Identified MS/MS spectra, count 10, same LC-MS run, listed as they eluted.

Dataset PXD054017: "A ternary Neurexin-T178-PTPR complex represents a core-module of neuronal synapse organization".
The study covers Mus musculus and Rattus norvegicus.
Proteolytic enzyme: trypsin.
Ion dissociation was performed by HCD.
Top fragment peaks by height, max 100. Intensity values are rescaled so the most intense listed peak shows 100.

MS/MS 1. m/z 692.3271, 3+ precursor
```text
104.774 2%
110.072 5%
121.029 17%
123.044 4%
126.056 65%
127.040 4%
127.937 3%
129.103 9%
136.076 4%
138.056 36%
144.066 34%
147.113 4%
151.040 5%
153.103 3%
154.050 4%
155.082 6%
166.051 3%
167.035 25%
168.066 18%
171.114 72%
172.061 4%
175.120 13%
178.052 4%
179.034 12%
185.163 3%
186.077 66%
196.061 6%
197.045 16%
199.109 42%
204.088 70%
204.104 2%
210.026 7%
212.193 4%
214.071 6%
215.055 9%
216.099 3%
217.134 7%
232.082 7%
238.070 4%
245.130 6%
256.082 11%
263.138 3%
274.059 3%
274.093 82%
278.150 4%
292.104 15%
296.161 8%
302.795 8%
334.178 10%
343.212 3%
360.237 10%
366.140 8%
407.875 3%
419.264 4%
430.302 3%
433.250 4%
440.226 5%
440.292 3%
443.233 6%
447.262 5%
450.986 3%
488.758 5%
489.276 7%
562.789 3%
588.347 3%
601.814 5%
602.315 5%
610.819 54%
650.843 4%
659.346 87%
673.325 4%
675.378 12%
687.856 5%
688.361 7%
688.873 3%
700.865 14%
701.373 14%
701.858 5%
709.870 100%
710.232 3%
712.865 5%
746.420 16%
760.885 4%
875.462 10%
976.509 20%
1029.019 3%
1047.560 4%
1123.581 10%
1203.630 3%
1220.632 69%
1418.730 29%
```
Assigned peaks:
* 138.056 = ox HexNAc fragment
* 144.066 = ox HexNAc fragment
* 168.066 = ox HexNAc-2H2O
* 171.114 = a2
* 175.120 = y1
* 186.077 = ox HexNAc-H2O
* 199.109 = b2
* 204.088 = ox HexNAc
* 217.134 = int. PF-CO
* 245.130 = int. PF
* 274.093 = ox NeuAc-H2O
* 278.150 = b3-H2O
* 292.104 = ox NeuAc
* 296.161 = b3
* 343.212 = y3-NH3
* 360.237 = y3
* 366.140 = ox HexHexNAc
* 443.233 = b4
* 488.758 = y9++
* 489.276 = y4
* 588.347 = y5
* 601.814 = y11-H2O++
* 602.315 = y11-NH3++
* 610.819 = y11++
* 659.346 = y12++
* 673.325 = b6
* 675.378 = y6
* 709.870 = Y0++
* 746.420 = y7
* 875.462 = y8
* 976.509 = y9
* 1123.581 = y10
* 1220.632 = y11
* 1418.730 = Y0
Possible identities: {"TPPFTEASVEGKR with O-linked sugar of composition HexNAc1Hex1NeuAc1 (+656.228 Da) (unlocalised)": "probable, 90%"}

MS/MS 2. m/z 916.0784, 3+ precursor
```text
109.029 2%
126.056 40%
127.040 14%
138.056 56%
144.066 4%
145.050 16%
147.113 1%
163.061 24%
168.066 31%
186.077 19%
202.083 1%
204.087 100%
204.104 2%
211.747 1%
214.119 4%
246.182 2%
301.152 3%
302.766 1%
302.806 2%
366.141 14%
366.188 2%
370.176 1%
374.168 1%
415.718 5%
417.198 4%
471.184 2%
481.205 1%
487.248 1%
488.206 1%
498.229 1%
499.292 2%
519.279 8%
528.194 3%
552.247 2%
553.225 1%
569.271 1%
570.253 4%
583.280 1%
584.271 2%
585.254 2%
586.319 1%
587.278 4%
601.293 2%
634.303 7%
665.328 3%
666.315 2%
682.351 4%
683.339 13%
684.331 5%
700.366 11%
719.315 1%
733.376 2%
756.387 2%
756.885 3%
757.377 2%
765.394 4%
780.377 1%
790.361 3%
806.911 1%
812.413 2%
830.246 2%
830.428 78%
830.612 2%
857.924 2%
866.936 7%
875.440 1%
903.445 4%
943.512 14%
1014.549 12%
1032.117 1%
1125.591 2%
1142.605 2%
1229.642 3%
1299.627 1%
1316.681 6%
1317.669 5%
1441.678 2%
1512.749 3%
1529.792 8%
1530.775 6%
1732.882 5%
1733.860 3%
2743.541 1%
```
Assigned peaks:
* 138.056 = ox HexNAc fragment
* 144.066 = ox HexNAc fragment
* 147.113 = y1
* 168.066 = ox HexNAc-2H2O
* 186.077 = ox HexNAc-H2O
* 202.083 = int. NS
* 204.087 = ox HexNAc
* 214.119 = b2
* 246.182 = y2
* 301.152 = b3
* 366.141 = ox HexHexNAc
* 370.176 = b4-H2O
* 374.168 = int. SSQA
* 415.718 = y8++
* 498.229 = b5-H2O
* 519.279 = y5
* 528.194 = ox Hex2HexNAc
* 569.271 = b6-H2O
* 570.253 = b6-NH3
* 585.254 = int. PVDGSE
* 587.278 = b6
* 634.303 = y6
* 682.351 = b7-H2O
* 683.339 = b7-NH3
* 700.366 = b7
* 733.376 = y7
* 765.394 = Y0++
* 812.413 = y8-H2O
* 830.428 = y8
* 866.936 = Y1++
* 943.512 = y9
* 1014.549 = y10
* 1125.591 = y11-NH3
* 1142.605 = y11
* 1229.642 = y12
* 1316.681 = y13
* 1529.792 = Y0
Possible identities: {"VN[Glycan:HexNAc2Hex5]SSQALPVDGSEVK": "probable, 90%"}

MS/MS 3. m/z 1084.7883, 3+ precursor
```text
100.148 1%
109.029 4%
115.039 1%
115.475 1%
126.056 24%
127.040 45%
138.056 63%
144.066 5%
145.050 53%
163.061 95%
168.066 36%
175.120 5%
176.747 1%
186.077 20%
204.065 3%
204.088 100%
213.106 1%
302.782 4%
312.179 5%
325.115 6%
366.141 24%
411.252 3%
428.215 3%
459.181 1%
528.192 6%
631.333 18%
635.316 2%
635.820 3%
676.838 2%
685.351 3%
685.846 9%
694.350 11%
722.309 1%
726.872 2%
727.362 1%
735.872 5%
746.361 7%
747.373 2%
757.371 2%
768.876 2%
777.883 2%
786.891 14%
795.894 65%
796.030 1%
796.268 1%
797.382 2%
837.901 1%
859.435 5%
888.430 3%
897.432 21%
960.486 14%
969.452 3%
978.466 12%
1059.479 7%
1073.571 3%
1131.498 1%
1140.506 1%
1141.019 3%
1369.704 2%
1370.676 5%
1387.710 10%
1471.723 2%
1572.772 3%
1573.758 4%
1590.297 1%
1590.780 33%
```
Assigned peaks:
* 138.056 = ox HexNAc fragment
* 144.066 = ox HexNAc fragment
* 168.066 = ox HexNAc-2H2O
* 175.120 = y1
* 186.077 = ox HexNAc-H2O
* 204.088 = ox HexNAc
* 312.179 = y2
* 366.141 = ox HexHexNAc
* 411.252 = y3
* 428.215 = b4
* 528.192 = ox Hex2HexNAc
* 631.333 = y5
* 694.350 = Y0++
* 746.361 = y6
* 757.371 = b7
* 795.894 = Y1++
* 797.382 = b8-NH3
* 859.435 = y7
* 897.432 = Y2++
* 960.486 = y8
* 978.466 = Y3++
* 1059.479 = b10-NH3
* 1073.571 = y9
* 1140.506 = Y5++
* 1387.710 = Y0
* 1590.780 = Y1
Possible identities: {"EAN[Glycan:HexNAc2Hex9]LTLDGYVHR": "probable, 90%"}

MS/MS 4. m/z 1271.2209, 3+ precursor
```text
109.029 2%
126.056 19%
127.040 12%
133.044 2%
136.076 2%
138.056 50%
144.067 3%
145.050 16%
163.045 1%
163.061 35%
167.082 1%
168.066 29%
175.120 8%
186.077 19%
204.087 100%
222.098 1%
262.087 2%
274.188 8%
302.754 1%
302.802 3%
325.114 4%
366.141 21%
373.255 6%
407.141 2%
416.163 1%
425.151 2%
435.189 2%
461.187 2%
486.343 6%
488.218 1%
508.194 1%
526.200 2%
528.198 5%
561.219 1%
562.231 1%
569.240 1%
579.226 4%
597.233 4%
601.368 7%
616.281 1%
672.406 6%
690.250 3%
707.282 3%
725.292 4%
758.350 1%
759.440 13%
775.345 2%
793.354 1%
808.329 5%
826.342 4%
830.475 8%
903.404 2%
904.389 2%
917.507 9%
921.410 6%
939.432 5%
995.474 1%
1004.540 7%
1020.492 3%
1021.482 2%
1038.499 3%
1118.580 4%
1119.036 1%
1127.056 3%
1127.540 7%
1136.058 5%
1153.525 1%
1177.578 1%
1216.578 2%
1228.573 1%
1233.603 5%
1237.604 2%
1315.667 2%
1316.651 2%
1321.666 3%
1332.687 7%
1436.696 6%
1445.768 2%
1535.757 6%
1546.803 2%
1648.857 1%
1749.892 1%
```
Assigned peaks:
* 133.044 = Imm-C(cam)
* 136.076 = Imm-Y
* 138.056 = ox HexNAc fragment
* 144.067 = ox HexNAc fragment
* 168.066 = ox HexNAc-2H2O
* 175.120 = y1
* 186.077 = ox HexNAc-H2O
* 204.087 = ox HexNAc
* 262.087 = int. TC[Carbamidomethyl]
* 274.188 = y2
* 366.141 = ox HexHexNAc
* 373.255 = y3
* 407.141 = b3-H2O
* 425.151 = b3
* 486.343 = y4
* 508.194 = b4-H2O
* 526.200 = b4
* 528.198 = ox Hex2HexNAc
* 569.240 = a5
* 579.226 = b5-H2O
* 597.233 = b5
* 601.368 = y5
* 672.406 = y6
* 707.282 = b6-H2O
* 725.292 = b6
* 759.440 = y7
* 808.329 = b7-H2O
* 826.342 = b7
* 830.475 = y8
* 917.507 = y9
* 921.410 = b8-H2O
* 939.432 = b8
* 995.474 = y19-NH3++
* 1004.540 = y10
* 1020.492 = b9-H2O
* 1021.482 = b9-NH3
* 1038.499 = b9
* 1118.580 = y11
* 1136.058 = Y0++
* 1153.525 = b10
* 1216.578 = y12-NH3
* 1233.603 = y12
* 1237.604 = Y1++
* 1315.667 = y13-NH3
* 1332.687 = y13
* 1445.768 = y14
* 1546.803 = y15
Possible identities: {"YTC[Carbamidomethyl]TAQTIVDNSSASADLVVR carrying about 1541 Da of N-glycan of unsettled composition": "probable, 90%"}

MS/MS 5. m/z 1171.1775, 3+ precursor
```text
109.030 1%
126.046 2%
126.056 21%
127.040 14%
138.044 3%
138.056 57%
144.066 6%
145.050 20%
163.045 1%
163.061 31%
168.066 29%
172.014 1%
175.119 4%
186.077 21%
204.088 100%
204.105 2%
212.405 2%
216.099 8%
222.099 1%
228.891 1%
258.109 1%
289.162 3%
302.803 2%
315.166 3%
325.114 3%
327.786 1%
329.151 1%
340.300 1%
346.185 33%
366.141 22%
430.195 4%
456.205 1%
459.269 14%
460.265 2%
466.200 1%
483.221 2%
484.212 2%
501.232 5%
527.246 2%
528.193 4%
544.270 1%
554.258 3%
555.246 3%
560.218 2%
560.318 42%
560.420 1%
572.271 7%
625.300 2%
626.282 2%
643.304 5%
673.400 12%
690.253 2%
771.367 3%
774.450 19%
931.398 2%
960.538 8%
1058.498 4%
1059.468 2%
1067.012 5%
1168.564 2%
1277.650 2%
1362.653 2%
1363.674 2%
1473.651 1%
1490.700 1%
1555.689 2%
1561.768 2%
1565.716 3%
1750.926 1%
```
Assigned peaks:
* 138.056 = ox HexNAc fragment
* 144.066 = ox HexNAc fragment
* 168.066 = ox HexNAc-2H2O
* 175.119 = y1
* 186.077 = ox HexNAc-H2O
* 204.088 = ox HexNAc
* 216.099 = b2
* 258.109 = int. DAA
* 289.162 = y2
* 315.166 = b3
* 346.185 = y3
* 366.141 = ox HexHexNAc
* 430.195 = b4
* 459.269 = y4
* 483.221 = b5-H2O
* 484.212 = b5-NH3
* 501.232 = b5
* 528.193 = ox Hex2HexNAc
* 554.258 = b6-H2O
* 555.246 = b6-NH3
* 560.318 = y5
* 572.271 = b6
* 625.300 = b7-H2O
* 626.282 = b7-NH3
* 643.304 = b7
* 673.400 = y6
* 771.367 = b8
* 774.450 = y7
* 931.398 = b9
* 960.538 = y8
* 1059.468 = b10
* 1067.012 = Y0++
* 1168.564 = Y1++
* 1362.653 = y11
* 1555.689 = b14-H2O
* 1561.768 = y13
Possible identities: {"TNVDAAAQC[Carbamidomethyl]QNWTITLGNR with an N-glycan of about 1379 Da, composition not settled": "probable, 90%"}

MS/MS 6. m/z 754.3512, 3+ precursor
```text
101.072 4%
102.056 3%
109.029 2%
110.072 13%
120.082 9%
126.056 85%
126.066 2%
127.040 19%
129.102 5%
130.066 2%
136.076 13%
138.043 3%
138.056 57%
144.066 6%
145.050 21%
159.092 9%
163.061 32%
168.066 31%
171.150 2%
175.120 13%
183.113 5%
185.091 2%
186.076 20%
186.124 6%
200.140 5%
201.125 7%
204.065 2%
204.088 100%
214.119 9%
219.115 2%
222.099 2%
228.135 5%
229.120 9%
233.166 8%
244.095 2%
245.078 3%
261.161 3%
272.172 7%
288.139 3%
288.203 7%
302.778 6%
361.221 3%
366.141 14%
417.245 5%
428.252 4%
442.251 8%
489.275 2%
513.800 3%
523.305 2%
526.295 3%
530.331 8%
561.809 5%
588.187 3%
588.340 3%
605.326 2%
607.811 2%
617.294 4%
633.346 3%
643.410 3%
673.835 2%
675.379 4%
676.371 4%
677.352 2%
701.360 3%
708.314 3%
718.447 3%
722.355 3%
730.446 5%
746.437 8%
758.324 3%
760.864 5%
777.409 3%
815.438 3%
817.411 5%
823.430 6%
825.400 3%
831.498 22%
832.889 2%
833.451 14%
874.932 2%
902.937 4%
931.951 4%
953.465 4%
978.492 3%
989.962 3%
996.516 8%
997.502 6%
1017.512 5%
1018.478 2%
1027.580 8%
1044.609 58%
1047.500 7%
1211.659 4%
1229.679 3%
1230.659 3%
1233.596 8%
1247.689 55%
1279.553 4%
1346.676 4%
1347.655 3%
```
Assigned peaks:
* 102.056 = Imm-E
* 138.056 = ox HexNAc fragment
* 144.066 = ox HexNAc fragment
* 168.066 = ox HexNAc-2H2O
* 175.120 = y1
* 183.113 = int. VT-H2O
* 186.076 = ox HexNAc-H2O
* 186.124 = a2
* 201.125 = int. VT
* 204.088 = ox HexNAc
* 214.119 = b2
* 288.203 = y2
* 366.141 = ox HexHexNAc
* 417.245 = y3
* 530.331 = y4
* 643.410 = y5
* 730.446 = y6
* 831.498 = y7
* 1044.609 = Y0
* 1247.689 = Y1
Possible identities: {"N[Glycan:HexNAc2Hex5]VTSILELR": "probable, 90%"}

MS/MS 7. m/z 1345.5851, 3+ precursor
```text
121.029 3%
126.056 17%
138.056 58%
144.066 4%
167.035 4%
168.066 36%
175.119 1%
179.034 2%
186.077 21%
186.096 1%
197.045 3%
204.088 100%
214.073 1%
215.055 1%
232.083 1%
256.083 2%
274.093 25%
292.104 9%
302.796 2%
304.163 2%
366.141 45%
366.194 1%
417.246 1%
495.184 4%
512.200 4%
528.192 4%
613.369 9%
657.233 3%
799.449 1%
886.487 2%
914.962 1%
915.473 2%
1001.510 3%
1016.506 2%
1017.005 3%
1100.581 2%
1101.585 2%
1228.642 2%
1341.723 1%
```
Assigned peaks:
* 138.056 = ox HexNAc fragment
* 144.066 = ox HexNAc fragment
* 168.066 = ox HexNAc-2H2O
* 175.119 = y1
* 186.077 = ox HexNAc-H2O
* 204.088 = ox HexNAc
* 274.093 = ox NeuAc-H2O
* 292.104 = ox NeuAc
* 304.163 = y2
* 366.141 = ox HexHexNAc
* 417.246 = y3
* 512.200 = ox HexHexNAcFuc
* 528.192 = ox Hex2HexNAc
* 613.369 = y5
* 657.233 = ox HexHexNAcNeuAc
* 799.449 = y6
* 886.487 = y7
* 914.962 = Y0++
* 1001.510 = y8
* 1016.506 = Y1++
* 1017.005 = Y1++ iso1
* 1100.581 = y9
* 1101.585 = y9 iso1
* 1228.642 = y10
* 1341.723 = y11
Possible identities: {"SGGNATLQVDSWPVIER, glycosylated (about 2206 Da of glycan, composition uncertain)": "probable, 90%"}

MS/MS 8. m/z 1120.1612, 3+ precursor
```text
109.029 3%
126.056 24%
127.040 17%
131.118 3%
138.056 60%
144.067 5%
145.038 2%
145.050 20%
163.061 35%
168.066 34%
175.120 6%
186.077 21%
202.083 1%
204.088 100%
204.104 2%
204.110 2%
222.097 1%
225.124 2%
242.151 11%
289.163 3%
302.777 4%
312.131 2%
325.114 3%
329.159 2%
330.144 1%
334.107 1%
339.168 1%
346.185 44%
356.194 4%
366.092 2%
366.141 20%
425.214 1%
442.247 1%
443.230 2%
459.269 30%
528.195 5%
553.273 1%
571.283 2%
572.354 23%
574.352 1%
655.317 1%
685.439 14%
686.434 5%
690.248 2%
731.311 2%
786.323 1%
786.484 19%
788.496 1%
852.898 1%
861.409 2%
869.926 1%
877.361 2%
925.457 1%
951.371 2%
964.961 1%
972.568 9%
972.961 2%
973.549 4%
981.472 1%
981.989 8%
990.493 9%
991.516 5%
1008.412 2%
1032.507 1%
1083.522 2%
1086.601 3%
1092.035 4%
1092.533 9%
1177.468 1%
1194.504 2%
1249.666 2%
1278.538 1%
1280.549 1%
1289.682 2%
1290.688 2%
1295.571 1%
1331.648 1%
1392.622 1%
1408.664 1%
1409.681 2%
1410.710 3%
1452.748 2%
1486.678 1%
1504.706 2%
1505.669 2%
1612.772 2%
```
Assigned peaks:
* 138.056 = ox HexNAc fragment
* 144.067 = ox HexNAc fragment
* 168.066 = ox HexNAc-2H2O
* 175.120 = y1
* 186.077 = ox HexNAc-H2O
* 202.083 = int. NS
* 204.088 = ox HexNAc
* 225.124 = b2-NH3
* 242.151 = b2
* 289.163 = y2
* 312.131 = int. QNS-H2O
* 329.159 = y3-NH3
* 330.144 = int. QNS
* 339.168 = b3-NH3
* 346.185 = y3
* 356.194 = b3
* 366.141 = ox HexHexNAc
* 425.214 = b4-H2O
* 442.247 = y4-NH3
* 443.230 = b4
* 459.269 = y4
* 528.195 = ox Hex2HexNAc
* 553.273 = b5-H2O
* 571.283 = b5
* 572.354 = y5
* 685.439 = y6
* 731.311 = b6
* 786.484 = y7
* 861.409 = y14-NH3++
* 869.926 = y14++
* 877.361 = b7-NH3
* 972.568 = y8
* 990.493 = Y0++
* 1008.412 = b8
* 1086.601 = y9
* 1092.035 = Y1++
* 1092.533 = Y1++ iso1
* 1177.468 = b9-NH3
* 1194.504 = b9
* 1249.666 = y10
* 1278.538 = b10-NH3
* 1295.571 = b10
* 1504.706 = b12-NH3
Possible identities: {"LQNSQC[Carbamidomethyl]YN[Glycan:HexNAc2Hex6]WTLLLGNR": "probable, 90%"}

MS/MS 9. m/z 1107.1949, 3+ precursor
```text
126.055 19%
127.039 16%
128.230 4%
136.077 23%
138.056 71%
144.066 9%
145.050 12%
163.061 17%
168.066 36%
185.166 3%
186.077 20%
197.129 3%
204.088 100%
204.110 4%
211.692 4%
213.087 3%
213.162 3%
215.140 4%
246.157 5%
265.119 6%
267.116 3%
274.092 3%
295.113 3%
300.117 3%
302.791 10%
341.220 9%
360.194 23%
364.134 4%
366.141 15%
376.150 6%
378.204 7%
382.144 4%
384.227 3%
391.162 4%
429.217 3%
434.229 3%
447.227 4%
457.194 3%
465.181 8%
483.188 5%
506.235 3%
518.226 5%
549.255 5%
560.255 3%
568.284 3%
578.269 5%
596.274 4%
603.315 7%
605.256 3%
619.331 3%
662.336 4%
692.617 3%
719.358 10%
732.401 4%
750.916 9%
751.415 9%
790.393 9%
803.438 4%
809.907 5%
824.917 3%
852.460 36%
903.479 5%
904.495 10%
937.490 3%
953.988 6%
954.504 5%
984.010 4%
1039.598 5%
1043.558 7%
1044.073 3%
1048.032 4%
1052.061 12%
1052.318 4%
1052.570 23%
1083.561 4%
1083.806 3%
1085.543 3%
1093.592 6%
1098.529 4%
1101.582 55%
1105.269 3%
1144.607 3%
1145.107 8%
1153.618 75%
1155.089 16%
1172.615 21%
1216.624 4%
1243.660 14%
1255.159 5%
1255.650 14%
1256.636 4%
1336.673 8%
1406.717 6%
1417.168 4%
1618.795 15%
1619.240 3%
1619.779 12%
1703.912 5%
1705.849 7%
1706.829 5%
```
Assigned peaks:
* 138.056 = ox HexNAc fragment
* 144.066 = ox HexNAc fragment
* 168.066 = ox HexNAc-2H2O
* 185.166 = a2
* 186.077 = ox HexNAc-H2O
* 204.088 = ox HexNAc
* 213.087 = int. DP
* 213.162 = b2
* 246.157 = y2
* 341.220 = b3
* 366.141 = ox HexHexNAc
* 384.227 = int. PGTK
* 391.162 = int. QFD
* 506.235 = y4
* 603.315 = b5
* 619.331 = y5
* 732.401 = y6
* 750.916 = y14++
* 751.415 = y14++ iso1
* 803.438 = y7
* 904.495 = y8
* 937.490 = y17-NH3++
* 1052.061 = Y0++
* 1052.570 = Y0++ iso1
* 1083.561 = b10-NH3
* 1153.618 = Y1++
* 1255.159 = Y2++
* 1255.650 = Y2++ iso1
Possible identities: {"VLQFDPGTKN[Glycan:HexNAc2Hex5]VTALLMEAR": "probable, 90%"}

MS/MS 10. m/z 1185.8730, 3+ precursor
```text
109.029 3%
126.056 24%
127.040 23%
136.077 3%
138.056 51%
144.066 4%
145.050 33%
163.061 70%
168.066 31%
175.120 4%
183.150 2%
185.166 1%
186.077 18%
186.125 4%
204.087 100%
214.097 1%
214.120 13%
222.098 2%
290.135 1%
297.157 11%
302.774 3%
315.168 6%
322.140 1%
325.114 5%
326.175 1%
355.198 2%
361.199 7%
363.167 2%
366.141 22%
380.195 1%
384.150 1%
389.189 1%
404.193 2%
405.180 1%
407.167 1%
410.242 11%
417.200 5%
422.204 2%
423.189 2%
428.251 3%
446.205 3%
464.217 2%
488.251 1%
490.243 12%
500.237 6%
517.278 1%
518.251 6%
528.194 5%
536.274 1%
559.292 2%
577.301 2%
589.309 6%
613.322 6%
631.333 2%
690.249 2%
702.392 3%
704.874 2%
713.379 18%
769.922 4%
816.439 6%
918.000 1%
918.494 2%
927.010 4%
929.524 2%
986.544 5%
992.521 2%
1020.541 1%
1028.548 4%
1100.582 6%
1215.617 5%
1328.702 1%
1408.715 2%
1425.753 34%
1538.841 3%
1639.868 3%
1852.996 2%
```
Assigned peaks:
* 138.056 = ox HexNAc fragment
* 144.066 = ox HexNAc fragment
* 168.066 = ox HexNAc-2H2O
* 175.120 = y1
* 186.077 = ox HexNAc-H2O
* 186.125 = a2
* 204.087 = ox HexNAc
* 214.120 = b2
* 297.157 = b3-H2O
* 315.168 = b3
* 361.199 = y2
* 366.141 = ox HexHexNAc
* 410.242 = b4-H2O
* 428.251 = b4
* 490.243 = y3
* 528.194 = ox Hex2HexNAc
* 589.309 = y4
* 702.392 = y5
* 704.874 = y12-NH3++
* 713.379 = y12++
* 769.922 = y13++
* 816.439 = y6
* 927.010 = Y0++
* 929.524 = y7
* 986.544 = y8
* 1020.541 = b10-NH3
* 1028.548 = Y1++
* 1100.582 = y9
* 1215.617 = y10
* 1328.702 = y11
* 1408.715 = y12-NH3
* 1425.753 = y12
* 1538.841 = y13
* 1852.996 = Y0
Possible identities: {"NVTLPIDNGLNLVEWR, glycosylated (about 1703 Da of glycan, composition uncertain)": "probable, 90%"}